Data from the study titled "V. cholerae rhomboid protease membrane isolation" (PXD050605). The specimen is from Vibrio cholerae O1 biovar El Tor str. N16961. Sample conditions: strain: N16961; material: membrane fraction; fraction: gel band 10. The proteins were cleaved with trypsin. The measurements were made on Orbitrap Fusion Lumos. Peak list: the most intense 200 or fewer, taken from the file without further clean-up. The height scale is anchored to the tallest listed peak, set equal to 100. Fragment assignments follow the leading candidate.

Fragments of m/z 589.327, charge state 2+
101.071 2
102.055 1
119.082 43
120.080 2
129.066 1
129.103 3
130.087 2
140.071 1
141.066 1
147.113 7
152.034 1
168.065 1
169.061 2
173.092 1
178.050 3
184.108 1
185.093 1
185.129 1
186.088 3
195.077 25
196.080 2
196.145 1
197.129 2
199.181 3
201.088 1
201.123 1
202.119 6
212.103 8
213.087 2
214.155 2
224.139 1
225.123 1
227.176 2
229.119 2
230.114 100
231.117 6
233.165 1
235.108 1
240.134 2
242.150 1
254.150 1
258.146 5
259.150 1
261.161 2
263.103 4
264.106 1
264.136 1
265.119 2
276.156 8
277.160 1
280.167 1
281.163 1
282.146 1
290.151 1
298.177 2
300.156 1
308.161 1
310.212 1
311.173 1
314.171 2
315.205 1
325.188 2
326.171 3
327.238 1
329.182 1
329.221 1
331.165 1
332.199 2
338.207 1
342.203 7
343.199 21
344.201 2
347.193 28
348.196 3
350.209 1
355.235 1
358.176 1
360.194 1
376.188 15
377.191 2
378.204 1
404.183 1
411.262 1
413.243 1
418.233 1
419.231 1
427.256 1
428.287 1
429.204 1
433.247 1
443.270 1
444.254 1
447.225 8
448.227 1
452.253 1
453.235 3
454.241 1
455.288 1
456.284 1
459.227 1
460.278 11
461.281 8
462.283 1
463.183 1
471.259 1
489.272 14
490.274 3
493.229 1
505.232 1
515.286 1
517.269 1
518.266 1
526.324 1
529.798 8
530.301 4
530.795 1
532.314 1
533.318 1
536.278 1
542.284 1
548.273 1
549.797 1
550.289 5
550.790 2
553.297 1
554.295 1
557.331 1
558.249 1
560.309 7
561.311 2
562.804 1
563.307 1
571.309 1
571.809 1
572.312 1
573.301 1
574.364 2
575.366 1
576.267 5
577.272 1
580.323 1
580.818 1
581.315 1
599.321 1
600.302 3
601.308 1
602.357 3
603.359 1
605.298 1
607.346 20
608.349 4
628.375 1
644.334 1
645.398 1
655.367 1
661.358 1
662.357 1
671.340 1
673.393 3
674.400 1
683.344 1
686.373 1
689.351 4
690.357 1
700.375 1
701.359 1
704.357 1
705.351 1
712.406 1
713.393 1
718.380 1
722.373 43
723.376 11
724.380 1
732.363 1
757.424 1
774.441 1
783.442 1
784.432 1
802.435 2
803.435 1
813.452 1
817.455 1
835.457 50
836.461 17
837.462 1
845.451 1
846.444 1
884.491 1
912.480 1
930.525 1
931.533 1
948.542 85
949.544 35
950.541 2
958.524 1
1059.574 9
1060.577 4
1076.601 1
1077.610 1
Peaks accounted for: y1 +K at 147.113, y2 +E at 276.156, y3 +A at 347.193, y4 +I at 460.278, y5 +F at 607.346, y6 +D at 722.373, y7 +I at 835.457, y7^2 at 418.233, y8 +L at 948.542, y9 +Q at 1076.601, b2 +TQ at 230.114, b3 +L at 343.199, b4 +I at 456.284, b5 +D at 571.309, b6 +F at 718.380, y1-H2O at 129.103, y1-NH3 at 130.087, y2-H2O at 258.146, y3-H2O at 329.182, y6-H2O at 704.357, y6-NH3 at 705.351, y7-H2O at 817.455, y8-H2O at 930.525, y9-NH3 at 1059.574, y9-H2O^2 at 529.798, b2-H2O at 212.103, b2-NH3 at 213.087, b3-H2O at 325.188, b3-NH3 at 326.171, b5-H2O at 553.297, b6-H2O at 700.375, b7-H2O at 813.452, b8-H2O at 884.491, a2 at 202.119, a3 at 315.205, a4 at 428.287, parent-H2O^2 at 580.323, parent-NH3^2 at 580.818, int AE-CO at 173.092, int IA at 185.129, int LI-CO at 199.181, int AE at 201.088, int ID-CO at 201.123, int QL-CO at 214.155, int LI at 227.176, int ID at 229.119, int FI-CO at 233.165, int DF-CO at 235.108, int QL at 242.150, int FI at 261.161, int DF at 263.103, int IAE at 314.171, int FIA at 332.199, int LID at 342.203, int QLI at 355.235, int IDF at 376.188, int DFIA at 447.225, int LIDF at 489.272, immonium Q at 101.071, immonium E at 102.055, immonium F at 120.080, b2 M+1 at 231.117, y2-H2O M+1 at 259.150, int DF M+1 at 264.106, y2 M+1 at 277.160, b3 M+1 at 344.201, y3 M+1 at 348.196, int IDF M+1 at 377.191, int DFIA M+1 at 448.227, int LIDF M+1 at 490.274, y9-H2O^2 M+1 at 530.301, parent-NH3^2 M+1 at 581.315, y5 M+1 at 608.349, y6 M+1 at 723.376, y6 M+2 at 724.380, y7 M+1 at 836.461, y7 M+2 at 837.462, y8-H2O M+1 at 931.533, y8 M+1 at 949.544, y8 M+2 at 950.541, y9-NH3 M+1 at 1060.577, y9 M+1 at 1077.610
Likeliest peptide: TQLIDFIAEK
Confidence in the match: near certain
Chemical formula: C54H88N12O17
Matched intensity: 76%
Backbone bonds with an ion: 9 of 9